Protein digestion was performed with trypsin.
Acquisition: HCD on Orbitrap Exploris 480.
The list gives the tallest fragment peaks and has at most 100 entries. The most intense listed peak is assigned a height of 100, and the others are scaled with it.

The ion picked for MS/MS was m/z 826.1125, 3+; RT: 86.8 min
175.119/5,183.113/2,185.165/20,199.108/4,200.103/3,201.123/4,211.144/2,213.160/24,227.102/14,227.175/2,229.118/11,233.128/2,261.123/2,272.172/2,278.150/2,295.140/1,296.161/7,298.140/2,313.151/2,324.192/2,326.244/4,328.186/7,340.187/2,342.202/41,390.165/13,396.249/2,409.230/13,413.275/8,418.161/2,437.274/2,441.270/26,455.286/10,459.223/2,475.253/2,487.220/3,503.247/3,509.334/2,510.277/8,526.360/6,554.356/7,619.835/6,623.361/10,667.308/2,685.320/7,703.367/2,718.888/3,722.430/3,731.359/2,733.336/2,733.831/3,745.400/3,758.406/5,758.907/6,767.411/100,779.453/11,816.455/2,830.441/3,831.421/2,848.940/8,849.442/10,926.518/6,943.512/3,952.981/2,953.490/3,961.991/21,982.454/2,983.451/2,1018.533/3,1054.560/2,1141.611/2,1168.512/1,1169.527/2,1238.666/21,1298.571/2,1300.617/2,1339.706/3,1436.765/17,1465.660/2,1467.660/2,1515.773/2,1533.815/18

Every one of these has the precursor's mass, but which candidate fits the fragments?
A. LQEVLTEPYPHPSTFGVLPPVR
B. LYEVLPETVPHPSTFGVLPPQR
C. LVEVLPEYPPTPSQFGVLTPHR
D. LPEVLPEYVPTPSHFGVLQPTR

C, LVEVLPEYPPTPSQFGVLTPHR.

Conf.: very high, 99%
Annotation:
175.119: y1+
185.165: a2+
199.108: int(PT)
201.123: int(VE-CO)
211.144: int(LP)
213.160: b2+
227.102: int(PE)
229.118: int(VE)
233.128: int(YP-CO)
261.123: int(YP)
278.150: int(PPT-H2O)
295.140: int(PSQ-H2O)
296.161: int(PPT)
313.151: int(PSQ)
324.192: b3-H2O+
328.186: int(VEV)
340.187: int(LPE)
342.202: b3+
390.165: int(PEY)
409.230: y3+
413.275: a4+
441.270: b4+
459.223: int(YPPT)
487.220: int(PEYP)
503.247: int(LPEY)
510.277: y4+
526.360: a5+
554.356: b5+
619.835: y11++
623.361: y5+
685.320: int(PEYPPT)
718.888: y13++
722.430: y6+
758.406: y14-H2O++
758.907: y14-H2O++ M+1
767.411: y14++
779.453: y7+
848.940: y15++
849.442: y15++ M+1
926.518: y8+
943.512: b8+
952.981: y17-H2O++
953.490: y17-H2O++ M+1
961.991: y17++
1018.533: y18++
1141.611: y10+
1238.666: b11+
1339.706: y12+
1436.765: y13+
1533.815: y14+